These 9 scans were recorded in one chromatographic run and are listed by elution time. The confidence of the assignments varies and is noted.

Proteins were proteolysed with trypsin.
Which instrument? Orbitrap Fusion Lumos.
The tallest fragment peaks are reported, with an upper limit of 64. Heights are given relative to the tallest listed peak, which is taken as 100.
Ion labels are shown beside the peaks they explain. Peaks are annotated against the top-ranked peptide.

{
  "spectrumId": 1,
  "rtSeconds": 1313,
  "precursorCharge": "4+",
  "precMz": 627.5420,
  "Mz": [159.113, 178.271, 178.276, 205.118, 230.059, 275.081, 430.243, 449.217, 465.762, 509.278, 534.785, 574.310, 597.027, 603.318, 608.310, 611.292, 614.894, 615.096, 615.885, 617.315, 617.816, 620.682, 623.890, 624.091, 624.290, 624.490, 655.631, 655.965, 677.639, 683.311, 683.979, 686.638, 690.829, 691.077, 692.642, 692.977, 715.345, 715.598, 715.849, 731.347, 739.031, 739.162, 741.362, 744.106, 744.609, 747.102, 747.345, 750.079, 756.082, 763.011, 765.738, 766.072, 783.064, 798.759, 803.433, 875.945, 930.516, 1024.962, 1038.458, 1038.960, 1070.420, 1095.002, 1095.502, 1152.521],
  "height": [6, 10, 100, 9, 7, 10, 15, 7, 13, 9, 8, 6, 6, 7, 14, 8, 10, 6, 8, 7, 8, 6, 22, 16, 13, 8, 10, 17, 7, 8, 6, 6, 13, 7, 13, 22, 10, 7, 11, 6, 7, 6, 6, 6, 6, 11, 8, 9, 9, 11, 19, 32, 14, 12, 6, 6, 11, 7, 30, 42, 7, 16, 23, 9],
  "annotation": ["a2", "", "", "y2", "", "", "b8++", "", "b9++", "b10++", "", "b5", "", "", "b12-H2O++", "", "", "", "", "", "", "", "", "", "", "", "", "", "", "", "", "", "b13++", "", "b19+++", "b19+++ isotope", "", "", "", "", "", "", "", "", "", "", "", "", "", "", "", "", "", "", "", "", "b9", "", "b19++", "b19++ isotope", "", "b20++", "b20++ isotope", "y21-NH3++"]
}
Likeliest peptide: SVIHHLTAASSEM(ox)DEEHGQLNVS (0.90)

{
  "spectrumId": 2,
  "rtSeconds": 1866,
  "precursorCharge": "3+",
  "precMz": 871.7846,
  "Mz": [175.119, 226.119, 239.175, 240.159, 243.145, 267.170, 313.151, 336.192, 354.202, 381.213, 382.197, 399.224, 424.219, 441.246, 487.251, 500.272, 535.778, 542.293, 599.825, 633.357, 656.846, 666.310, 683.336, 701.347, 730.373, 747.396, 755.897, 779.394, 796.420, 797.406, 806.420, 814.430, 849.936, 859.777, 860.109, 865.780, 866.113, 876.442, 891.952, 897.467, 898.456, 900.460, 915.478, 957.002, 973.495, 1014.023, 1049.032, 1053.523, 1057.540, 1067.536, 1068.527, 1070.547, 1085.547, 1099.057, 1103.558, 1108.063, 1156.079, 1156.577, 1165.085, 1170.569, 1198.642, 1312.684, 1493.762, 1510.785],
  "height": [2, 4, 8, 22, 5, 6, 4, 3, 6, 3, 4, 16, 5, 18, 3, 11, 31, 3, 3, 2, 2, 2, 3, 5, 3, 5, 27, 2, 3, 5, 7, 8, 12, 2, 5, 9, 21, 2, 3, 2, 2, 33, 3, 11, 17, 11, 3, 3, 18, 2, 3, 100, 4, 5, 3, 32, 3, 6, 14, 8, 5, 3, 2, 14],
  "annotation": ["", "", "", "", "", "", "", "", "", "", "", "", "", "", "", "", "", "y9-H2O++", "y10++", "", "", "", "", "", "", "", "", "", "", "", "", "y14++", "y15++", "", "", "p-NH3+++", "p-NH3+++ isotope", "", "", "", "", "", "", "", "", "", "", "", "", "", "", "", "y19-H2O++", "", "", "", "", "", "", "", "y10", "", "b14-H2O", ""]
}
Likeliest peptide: N(deam)LPVNFEVARESGPPHMKNFVTK isolated at M+1 (0.15); or SKETAGLVEGEPTGAGGGSLSASRAPAR (0.10); or NLPVN(deam)FEVARESGPPHMKNFVTK isolated at M+1 (0.10); or NLPVNFEVARESGPPHMKNFVTK isolated at M+2 (0.05)

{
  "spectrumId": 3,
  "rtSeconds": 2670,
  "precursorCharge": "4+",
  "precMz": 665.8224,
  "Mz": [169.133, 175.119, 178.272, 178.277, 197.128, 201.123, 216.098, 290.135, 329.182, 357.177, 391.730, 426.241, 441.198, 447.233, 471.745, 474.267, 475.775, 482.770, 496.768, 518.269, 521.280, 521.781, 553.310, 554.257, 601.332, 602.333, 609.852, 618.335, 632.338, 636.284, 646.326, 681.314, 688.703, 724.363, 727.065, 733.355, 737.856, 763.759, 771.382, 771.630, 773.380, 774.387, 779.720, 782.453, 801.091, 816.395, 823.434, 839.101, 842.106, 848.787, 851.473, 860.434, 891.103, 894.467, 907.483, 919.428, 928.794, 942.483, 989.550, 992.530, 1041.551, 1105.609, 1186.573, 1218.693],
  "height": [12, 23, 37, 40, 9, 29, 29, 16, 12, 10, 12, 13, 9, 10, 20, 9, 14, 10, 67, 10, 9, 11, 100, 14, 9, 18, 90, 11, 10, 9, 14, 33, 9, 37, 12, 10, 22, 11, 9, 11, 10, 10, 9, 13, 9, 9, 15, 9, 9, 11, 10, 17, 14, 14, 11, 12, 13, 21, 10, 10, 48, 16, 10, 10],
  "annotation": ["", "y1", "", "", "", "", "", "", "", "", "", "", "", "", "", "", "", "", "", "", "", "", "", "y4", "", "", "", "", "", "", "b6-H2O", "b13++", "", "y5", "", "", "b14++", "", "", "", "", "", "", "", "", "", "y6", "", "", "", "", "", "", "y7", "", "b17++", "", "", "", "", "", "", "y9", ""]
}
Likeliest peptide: NLHDALSGHTSNNIYEAVK(ac)YSER (0.40)

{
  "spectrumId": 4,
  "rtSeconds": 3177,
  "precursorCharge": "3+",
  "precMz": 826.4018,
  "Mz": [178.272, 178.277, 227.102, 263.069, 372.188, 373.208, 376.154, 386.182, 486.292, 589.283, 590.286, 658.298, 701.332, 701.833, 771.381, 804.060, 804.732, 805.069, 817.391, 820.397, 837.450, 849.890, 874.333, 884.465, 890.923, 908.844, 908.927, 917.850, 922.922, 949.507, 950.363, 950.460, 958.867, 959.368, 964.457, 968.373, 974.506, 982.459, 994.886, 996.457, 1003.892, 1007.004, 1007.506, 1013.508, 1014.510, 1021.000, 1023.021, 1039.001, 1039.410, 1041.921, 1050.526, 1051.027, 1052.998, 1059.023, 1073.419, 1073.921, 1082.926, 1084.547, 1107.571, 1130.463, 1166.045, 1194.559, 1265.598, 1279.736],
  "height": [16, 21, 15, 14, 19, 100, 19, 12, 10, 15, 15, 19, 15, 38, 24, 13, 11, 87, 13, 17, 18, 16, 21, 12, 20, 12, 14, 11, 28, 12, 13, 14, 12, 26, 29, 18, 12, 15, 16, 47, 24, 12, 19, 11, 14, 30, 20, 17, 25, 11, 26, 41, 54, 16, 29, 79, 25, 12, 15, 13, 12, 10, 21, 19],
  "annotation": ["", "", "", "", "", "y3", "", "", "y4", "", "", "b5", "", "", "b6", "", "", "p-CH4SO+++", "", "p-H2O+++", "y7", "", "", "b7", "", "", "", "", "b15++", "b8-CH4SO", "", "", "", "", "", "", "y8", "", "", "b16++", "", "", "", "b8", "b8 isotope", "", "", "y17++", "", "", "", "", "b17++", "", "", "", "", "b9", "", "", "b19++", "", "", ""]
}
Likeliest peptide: RM(ox)PQELIEASNW(diox)HGFFLPEK (0.85)

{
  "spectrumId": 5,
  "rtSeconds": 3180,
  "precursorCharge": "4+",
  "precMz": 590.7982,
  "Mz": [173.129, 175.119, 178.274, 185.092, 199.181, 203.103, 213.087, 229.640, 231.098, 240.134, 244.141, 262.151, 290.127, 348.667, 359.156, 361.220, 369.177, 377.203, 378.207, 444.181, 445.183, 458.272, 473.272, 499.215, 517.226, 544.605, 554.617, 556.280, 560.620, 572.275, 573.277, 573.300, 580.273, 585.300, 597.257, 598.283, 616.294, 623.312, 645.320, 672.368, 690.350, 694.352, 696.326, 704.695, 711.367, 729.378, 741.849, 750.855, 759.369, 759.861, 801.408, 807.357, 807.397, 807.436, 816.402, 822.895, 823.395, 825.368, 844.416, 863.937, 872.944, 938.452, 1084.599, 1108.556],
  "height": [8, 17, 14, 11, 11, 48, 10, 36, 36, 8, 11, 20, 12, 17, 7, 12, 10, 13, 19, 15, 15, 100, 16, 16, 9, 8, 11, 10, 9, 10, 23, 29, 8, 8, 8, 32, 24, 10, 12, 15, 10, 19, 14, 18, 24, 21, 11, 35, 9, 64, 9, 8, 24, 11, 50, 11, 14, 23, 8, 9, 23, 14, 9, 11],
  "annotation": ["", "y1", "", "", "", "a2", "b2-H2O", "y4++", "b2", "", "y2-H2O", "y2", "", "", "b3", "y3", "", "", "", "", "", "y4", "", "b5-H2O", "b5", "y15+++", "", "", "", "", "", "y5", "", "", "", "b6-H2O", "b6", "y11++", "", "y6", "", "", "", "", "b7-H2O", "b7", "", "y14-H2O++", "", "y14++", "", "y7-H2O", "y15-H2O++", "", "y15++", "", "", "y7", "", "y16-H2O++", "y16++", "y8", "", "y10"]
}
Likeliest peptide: TEQGTVLIGSEHGLIEVDPVSR with an aluminium ion in place of three protons (+23.958 Da) (unlocalised) (0.90)

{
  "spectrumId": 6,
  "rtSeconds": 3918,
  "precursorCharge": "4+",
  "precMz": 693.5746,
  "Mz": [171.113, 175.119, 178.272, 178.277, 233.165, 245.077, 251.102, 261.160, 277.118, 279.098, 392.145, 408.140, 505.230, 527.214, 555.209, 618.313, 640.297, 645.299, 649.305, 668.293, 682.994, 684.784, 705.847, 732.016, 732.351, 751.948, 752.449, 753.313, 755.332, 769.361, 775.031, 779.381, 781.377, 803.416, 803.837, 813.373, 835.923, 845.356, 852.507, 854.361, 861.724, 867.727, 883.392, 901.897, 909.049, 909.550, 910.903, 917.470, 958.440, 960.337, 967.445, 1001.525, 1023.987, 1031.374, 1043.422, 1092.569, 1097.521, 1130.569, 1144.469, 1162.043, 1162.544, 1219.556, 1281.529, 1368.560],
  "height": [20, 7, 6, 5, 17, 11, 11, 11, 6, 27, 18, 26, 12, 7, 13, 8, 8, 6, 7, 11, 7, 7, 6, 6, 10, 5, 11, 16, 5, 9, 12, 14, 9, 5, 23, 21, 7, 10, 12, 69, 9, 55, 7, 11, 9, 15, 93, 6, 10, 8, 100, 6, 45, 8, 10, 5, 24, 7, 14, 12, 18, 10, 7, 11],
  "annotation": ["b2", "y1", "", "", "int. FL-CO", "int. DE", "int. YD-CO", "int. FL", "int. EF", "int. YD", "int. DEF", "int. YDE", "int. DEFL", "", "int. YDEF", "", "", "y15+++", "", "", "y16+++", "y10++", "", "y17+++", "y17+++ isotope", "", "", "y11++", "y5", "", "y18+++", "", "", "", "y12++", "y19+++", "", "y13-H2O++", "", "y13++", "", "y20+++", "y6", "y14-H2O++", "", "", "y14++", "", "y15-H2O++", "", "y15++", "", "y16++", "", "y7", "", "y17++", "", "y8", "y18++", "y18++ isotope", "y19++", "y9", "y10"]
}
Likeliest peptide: AVYDEFLLLTTHSHTC(cam)QC(cam)FC(cam)LR (0.99)

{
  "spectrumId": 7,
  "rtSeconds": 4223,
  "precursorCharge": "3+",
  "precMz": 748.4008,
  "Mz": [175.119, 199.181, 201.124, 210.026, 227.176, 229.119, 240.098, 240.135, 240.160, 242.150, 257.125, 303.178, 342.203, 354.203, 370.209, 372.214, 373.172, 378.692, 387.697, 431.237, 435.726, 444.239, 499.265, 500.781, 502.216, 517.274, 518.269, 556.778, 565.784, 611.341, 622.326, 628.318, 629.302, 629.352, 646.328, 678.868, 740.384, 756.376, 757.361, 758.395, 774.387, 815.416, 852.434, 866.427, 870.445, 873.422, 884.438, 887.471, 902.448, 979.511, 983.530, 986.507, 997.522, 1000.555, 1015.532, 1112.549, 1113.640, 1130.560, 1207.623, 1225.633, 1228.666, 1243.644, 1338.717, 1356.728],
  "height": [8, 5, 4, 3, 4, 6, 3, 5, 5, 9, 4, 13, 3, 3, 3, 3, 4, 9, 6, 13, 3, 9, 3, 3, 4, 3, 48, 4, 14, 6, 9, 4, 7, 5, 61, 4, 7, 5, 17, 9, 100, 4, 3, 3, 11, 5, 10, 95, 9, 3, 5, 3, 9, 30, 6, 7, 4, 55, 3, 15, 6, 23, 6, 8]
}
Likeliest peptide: none found

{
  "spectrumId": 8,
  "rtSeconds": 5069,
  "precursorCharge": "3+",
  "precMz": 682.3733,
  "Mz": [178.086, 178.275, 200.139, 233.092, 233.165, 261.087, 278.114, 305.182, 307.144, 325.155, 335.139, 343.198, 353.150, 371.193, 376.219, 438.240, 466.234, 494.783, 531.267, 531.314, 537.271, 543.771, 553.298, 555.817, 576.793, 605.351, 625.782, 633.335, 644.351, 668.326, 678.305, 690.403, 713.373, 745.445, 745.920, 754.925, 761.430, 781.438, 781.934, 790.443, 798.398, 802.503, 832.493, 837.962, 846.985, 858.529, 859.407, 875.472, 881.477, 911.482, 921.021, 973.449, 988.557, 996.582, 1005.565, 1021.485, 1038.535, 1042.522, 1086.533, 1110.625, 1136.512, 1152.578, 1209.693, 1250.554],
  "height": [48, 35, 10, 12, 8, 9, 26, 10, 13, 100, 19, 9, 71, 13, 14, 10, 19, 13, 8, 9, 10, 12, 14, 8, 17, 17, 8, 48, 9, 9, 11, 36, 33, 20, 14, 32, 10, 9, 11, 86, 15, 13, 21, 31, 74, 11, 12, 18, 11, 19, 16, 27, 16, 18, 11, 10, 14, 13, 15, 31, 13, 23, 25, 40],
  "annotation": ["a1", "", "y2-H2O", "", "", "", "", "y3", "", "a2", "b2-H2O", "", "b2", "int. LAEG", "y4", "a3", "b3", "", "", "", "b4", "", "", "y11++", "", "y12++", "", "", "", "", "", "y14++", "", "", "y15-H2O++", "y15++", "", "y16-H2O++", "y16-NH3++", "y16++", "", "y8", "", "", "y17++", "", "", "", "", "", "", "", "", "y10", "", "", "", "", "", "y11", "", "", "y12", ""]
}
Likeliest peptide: (ac)-YFLAEGIVNGHTLLVASAK (0.70)

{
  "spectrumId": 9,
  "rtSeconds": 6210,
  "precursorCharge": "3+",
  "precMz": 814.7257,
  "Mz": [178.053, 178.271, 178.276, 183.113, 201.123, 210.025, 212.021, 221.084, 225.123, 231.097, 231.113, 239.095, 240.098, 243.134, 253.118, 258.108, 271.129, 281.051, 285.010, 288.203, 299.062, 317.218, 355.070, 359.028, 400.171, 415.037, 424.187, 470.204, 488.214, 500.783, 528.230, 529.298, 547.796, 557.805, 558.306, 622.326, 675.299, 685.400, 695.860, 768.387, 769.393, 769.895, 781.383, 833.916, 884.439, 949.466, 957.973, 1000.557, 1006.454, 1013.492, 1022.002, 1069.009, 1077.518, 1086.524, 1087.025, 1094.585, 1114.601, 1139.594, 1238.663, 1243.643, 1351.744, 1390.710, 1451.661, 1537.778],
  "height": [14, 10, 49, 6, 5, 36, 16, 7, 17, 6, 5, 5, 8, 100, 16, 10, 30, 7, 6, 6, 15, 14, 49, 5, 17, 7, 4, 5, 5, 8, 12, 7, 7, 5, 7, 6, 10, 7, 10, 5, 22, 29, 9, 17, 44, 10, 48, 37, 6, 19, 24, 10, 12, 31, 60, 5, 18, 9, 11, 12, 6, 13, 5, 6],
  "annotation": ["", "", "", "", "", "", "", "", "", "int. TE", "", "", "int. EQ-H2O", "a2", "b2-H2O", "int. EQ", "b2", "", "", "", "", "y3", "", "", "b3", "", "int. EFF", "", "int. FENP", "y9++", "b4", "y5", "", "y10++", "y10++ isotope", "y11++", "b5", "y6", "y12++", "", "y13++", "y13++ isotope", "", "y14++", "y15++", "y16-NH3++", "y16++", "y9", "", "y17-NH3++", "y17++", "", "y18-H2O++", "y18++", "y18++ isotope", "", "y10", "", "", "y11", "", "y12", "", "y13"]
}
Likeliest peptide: (ac)-DIEQFTEFFENPAFRPDGLK (0.70)